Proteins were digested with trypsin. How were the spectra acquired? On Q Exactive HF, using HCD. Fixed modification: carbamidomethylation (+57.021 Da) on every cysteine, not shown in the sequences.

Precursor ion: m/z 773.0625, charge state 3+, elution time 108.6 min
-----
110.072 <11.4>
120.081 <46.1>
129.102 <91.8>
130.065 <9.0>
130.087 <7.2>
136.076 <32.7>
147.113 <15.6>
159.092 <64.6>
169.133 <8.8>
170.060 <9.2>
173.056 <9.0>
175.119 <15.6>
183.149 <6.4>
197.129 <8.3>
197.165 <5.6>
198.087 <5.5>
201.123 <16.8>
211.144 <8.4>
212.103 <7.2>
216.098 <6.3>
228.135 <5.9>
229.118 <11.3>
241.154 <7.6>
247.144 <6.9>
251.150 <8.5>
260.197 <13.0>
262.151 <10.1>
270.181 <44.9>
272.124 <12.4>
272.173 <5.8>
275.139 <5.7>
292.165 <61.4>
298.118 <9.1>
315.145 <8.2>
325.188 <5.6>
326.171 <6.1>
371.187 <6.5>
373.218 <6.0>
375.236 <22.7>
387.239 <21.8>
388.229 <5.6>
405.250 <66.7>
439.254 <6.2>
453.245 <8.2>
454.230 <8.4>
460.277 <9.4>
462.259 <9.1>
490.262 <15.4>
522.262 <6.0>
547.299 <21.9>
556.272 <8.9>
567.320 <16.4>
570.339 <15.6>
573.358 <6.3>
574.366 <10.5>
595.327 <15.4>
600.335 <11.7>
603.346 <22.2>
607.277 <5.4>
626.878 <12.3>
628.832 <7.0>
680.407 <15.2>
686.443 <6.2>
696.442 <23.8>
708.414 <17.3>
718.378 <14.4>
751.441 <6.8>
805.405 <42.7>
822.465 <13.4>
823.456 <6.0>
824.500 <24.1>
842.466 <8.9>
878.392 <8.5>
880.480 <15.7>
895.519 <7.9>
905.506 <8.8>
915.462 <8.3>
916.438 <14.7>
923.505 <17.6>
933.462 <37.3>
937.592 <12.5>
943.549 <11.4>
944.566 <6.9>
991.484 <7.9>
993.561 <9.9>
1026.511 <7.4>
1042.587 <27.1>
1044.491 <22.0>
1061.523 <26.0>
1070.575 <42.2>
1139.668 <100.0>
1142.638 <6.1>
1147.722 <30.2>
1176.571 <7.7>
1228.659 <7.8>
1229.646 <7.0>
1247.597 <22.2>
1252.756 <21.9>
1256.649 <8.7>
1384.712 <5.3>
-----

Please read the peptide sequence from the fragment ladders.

Precursor m/z = 773.0625, charge = 3+, neutral mass = 2316.166 Da.

y fragments, read from the C-terminus, starting with one water and one proton (19.018):
y1 175.119: +156.101 = R
y2 262.151: +87.032 = S
y3 375.236: +113.085 = L/I
y4 490.262: +115.026 = D
y5 603.346: +113.084 = L/I
y6 718.378: +115.032 = D
y7 805.405: +87.027 = S
y8 933.462: +128.057 = Q
y9 1061.523: +128.061 = Q
y10 1247.597: +186.074 = W
Last y ion to MH+: 1069.58 = a gap (residues unknown)

We read the b series from the N-terminus, starting from a proton (1.007):
b? 595.327: +594.320 = a gap (residues unknown)
b? 708.414: +113.087 = L/I
b? 822.465: +114.051 = N
b? 923.505: +101.040 = T
b? 1070.575: +147.070 = F
b? 1256.649: +186.074 = W
b? 1384.712: +128.063 = Q

Sequence with mass gaps: <594.320>LNTFWQQSDLDLSR. Any L could be I.

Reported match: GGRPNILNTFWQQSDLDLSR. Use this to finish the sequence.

GGRPNI weighs 594.324, for the gap of 594.320.
Its calculated mass is 2316.161 Da, and the precursor gives 2316.166.

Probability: 0.99
Explained peaks:
- 120.081: immonium F
- 159.092: immonium W
- 175.119: y1
- 262.151: y2
- 325.188: internal PNI
- 375.236: y3
- 462.259: b9++
- 490.262: y4
- 522.262: y9-H2O++
- 595.327: b6
- 603.346: y5
- 628.832: b11++
- 708.414: b7
- 718.378: y6
- 805.405: y7
- 822.465: b8
- 916.438: y8-NH3
- 923.505: b9
- 933.462: y8
- 1044.491: y9-NH3
- 1061.523: y9
- 1070.575: b10
- 1228.659: a11
- 1247.597: y10
- 1256.649: b11
- 1384.712: b12